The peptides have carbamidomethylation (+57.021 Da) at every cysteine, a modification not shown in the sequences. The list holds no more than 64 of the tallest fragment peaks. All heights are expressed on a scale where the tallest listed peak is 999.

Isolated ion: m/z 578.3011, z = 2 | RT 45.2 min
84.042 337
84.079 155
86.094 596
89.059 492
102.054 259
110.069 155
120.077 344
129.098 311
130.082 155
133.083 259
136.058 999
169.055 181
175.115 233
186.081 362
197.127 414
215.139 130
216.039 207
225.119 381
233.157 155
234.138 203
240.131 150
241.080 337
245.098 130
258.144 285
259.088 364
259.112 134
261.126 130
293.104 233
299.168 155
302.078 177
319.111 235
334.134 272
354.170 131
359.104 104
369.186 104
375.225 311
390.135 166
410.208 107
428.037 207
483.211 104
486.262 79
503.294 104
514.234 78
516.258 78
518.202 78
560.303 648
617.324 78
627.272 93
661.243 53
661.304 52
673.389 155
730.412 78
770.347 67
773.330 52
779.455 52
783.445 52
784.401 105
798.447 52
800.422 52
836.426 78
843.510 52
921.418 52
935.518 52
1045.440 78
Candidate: [Gln->pyro-Glu]-QLEELGQVEK
ID confidence: 99%
Elemental formula: C50H82N12O19
Monoisotopic mass: 1154.5819 Da
Mass error: +5.0 ppm
Cleavages seen: 6 of 9
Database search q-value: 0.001
Fragment matches:
a1: 84.042
Imm-K-NH3: 84.079
Imm-L/I: 86.094
Imm-E: 102.054
y1-NH3: 130.082
a2: 197.127
b2: 225.119
y2-H2O: 258.144
internal LGQ: 299.168
b3: 354.170
y3: 375.225
b4: 483.211
y4-NH3: 486.262
y4: 503.294
y5: 560.303
y6: 673.389
y7-H2O: 784.401

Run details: Digestion enzyme: trypsin.